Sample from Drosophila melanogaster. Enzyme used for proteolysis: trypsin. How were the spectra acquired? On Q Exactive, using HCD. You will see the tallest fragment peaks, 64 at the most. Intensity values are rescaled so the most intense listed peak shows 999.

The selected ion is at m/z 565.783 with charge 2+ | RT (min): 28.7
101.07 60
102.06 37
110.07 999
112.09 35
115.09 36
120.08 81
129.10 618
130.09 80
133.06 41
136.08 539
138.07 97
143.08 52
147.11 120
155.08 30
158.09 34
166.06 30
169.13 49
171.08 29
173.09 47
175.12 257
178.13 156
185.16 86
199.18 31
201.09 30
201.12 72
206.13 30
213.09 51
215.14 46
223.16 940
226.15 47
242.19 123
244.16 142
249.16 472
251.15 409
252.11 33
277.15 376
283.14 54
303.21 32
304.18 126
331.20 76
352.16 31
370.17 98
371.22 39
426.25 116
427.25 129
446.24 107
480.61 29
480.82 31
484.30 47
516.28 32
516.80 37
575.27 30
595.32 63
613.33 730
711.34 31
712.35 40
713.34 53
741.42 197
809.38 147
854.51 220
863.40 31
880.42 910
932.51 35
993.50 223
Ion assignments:
175.12	y(1)
446.24	y(4)
809.38	y(7)
880.42	y(8)
993.50	y(9)
251.15	b(2)
158.09	y(1)-NH3
863.40	y(8)-NH3
304.18	b(3)-H2O
223.16	a(2)
115.09	internal AA-CO
143.08	internal AA
173.09	internal EA-CO
201.09	internal EA
102.06	imm E
110.07	imm H
112.09	imm R-NH3
120.08	imm F
Potential peptides: {"HIASFEAAER": "99%"}
Mods: none
Monoisotopic mass: 1129.5516 Da
Neutral mass: 1129.551 Da